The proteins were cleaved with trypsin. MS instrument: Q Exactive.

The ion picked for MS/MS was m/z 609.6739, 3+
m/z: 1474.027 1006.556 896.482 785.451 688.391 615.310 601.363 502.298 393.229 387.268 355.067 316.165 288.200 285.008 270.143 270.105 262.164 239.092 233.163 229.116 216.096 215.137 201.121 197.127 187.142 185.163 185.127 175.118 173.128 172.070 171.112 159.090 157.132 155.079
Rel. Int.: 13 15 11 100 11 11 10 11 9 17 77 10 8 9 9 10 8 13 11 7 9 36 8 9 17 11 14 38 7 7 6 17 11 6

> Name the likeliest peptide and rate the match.
  IAMLDLAVSQPSVDVLR [99%]

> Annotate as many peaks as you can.
157.132: a2+
171.112: internal-AV
175.118: y1+
185.127: b2+
201.121: internal-LD-CO
216.096: internal-SQ
229.116: internal-LD
288.200: y2+
316.165: b3+
387.268: y3+
393.229: y7++
502.298: y4+
601.363: y5+
688.391: y6+
785.451: y7+
896.482: b9-H2O+